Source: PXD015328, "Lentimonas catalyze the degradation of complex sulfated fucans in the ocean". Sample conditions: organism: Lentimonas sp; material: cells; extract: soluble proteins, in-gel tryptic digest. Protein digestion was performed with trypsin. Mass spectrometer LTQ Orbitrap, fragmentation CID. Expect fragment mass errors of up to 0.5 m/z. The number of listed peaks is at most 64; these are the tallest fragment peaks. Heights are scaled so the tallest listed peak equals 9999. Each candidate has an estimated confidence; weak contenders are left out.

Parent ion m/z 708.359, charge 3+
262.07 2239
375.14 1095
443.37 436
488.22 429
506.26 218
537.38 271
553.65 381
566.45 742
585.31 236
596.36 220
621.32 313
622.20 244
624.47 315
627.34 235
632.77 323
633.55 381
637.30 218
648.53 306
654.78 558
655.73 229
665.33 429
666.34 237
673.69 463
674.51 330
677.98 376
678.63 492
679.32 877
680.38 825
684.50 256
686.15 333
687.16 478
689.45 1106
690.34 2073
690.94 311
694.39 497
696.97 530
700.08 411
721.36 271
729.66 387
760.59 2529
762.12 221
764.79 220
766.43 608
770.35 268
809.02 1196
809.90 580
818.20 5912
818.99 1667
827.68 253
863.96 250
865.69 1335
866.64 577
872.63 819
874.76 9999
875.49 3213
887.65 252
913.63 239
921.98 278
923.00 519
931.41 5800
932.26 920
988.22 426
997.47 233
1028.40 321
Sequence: FNIIDTPGHVDFTVEVYR isolated at M+1
Assignment confidence: secure
Competing matches: -
Formula: C98H144N24O29
Matched intensity: 58%
Precursor neutral mass: 2122.055 Da (M+1 peak)
Order not fixed by the main ion series: T6-G8, H9-V10, D11-F12, V14-R18
Labelled peaks:
262.07 2239 "b2"
375.14 1095 "b3"
443.37 436 "?"
488.22 429 "b4"
506.26 218 "?"
537.38 271 "?"
553.65 381 "?"
566.45 742 "?"
585.31 236 "b5-H2O"
596.36 220 "?"
621.32 313 "?"
622.20 244 "?"
624.47 315 "?"
627.34 235 "?"
632.77 323 "y10(2+)"
633.55 381 "?"
637.30 218 "?"
648.53 306 "?"
654.78 558 "?"
655.73 229 "?"
665.33 429 "y5"
666.34 237 "y5+i"
673.69 463 "?"
674.51 330 "?"
677.98 376 "?"
678.63 492 "?"
679.32 877 "b12(2+)"
680.38 825 "?"
684.50 256 "?"
686.15 333 "?"
687.16 478 "?"
689.45 1106 "?"
690.34 2073 "?"
690.94 311 "?"
694.39 497 "?"
696.97 530 "?"
700.08 411 "?"
721.36 271 "?"
729.66 387 "?"
760.59 2529 "y13(2+)"
762.12 221 "?"
764.79 220 "?"
766.43 608 "y6"
770.35 268 "?"
809.02 1196 "y14-H2O(2+)"
809.90 580 "?"
818.20 5912 "y14(2+)"
818.99 1667 "?"
827.68 253 "?"
863.96 250 "?"
865.69 1335 "y15-H2O(2+)"
866.64 577 "?"
872.63 819 "?"
874.76 9999 "y15(2+)"
875.49 3213 "?"
887.65 252 "?"
913.63 239 "?"
921.98 278 "?"
923.00 519 "?"
931.41 5800 "y16(2+)"
932.26 920 "?"
988.22 426 "y17(2+)"
997.47 233 "?"
1028.40 321 "y8"